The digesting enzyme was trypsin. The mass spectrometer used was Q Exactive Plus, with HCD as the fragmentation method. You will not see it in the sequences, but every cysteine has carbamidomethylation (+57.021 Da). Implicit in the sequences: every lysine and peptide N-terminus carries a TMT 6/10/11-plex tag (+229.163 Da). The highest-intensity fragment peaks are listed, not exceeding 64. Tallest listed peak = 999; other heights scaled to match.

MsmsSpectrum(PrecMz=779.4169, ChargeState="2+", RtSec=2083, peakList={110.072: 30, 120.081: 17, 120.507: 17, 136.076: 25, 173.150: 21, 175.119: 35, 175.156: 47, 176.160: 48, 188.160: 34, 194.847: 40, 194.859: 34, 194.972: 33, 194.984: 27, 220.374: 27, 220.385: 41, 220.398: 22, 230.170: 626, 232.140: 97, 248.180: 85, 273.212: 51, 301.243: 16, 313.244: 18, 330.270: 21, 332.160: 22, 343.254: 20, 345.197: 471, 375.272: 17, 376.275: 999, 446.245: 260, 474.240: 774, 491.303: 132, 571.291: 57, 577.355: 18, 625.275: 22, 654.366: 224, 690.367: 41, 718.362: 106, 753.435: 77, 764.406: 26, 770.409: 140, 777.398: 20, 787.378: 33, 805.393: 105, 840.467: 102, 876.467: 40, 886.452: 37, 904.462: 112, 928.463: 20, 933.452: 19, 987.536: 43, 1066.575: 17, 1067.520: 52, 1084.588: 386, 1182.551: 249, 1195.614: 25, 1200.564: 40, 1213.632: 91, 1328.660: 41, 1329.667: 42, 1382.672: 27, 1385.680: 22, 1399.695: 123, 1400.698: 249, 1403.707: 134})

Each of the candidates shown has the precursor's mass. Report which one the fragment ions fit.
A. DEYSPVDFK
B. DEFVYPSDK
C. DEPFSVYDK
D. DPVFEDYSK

Answer: C
Matching b and y ions: 6 for A, 8 for B, 16 for C and 4 for D.

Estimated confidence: high, 99%
Peak annotations:
| m/z | ion |
|---|---|
| 376.275 | y1+ |
| 491.303 | y2+ |
| 654.366 | y3+ |
| 753.435 | y4+ |
| 840.467 | y5+ |
| 987.536 | y6+ |
| 1084.588 | y7+ |
| 1213.632 | y8+ |
| 345.197 | b1+ |
| 474.240 | b2+ |
| 571.291 | b3+ |
| 718.362 | b4+ |
| 805.393 | b5+ |
| 904.462 | b6+ |
| 1067.520 | b7+ |
| 1182.551 | b8+ |
| 1066.575 | y7-H2O+ |
| 1195.614 | y8-H2O+ |
| 787.378 | b5-H2O+ |
| 886.452 | b6-H2O+ |
| 446.245 | a2+ |
| 690.367 | a4+ |
| 777.398 | a5+ |
| 876.467 | a6+ |
| 770.409 | precursor-H2O++ |
| 332.160 | int PFS |
| 120.081 | immonium F |
| 136.076 | immonium Y |
| 230.170 | whole tag |